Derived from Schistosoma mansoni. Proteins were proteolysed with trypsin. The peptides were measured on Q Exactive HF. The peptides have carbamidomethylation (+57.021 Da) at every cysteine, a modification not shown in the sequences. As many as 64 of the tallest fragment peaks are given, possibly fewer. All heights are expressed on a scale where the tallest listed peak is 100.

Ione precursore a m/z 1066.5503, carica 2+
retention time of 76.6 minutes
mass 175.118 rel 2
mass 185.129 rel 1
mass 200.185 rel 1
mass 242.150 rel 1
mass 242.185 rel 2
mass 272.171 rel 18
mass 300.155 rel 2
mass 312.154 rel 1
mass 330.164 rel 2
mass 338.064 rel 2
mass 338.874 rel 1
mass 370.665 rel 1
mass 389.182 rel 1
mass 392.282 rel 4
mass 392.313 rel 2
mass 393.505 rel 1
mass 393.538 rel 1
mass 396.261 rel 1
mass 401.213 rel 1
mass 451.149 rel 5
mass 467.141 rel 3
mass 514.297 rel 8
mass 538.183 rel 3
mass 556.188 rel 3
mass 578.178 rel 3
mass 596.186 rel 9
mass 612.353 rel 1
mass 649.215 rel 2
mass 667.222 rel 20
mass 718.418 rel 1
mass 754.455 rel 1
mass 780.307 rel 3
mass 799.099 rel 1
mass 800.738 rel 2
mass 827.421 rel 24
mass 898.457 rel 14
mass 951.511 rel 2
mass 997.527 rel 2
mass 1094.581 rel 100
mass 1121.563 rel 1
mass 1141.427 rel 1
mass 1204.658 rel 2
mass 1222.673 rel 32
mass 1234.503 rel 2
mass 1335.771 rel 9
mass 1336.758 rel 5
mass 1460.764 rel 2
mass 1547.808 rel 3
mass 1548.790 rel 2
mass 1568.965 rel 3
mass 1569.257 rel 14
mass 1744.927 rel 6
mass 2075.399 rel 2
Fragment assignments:
175.118	y1
1460.764	y13
1547.808	y14
242.150	b3
389.182	b4
Shortlist:
  AGLM[Oxidation]PVSPEAIELLSNYGVR (high)
Calculated monoisotopic mass: 2131.0983 Da; Error: -5.8 ppm; Share of listed intensity explained: 3%; Neutral mass: 2131.086 Da; Stretches of unproven order: A1-L3, P5-V6, P8-V19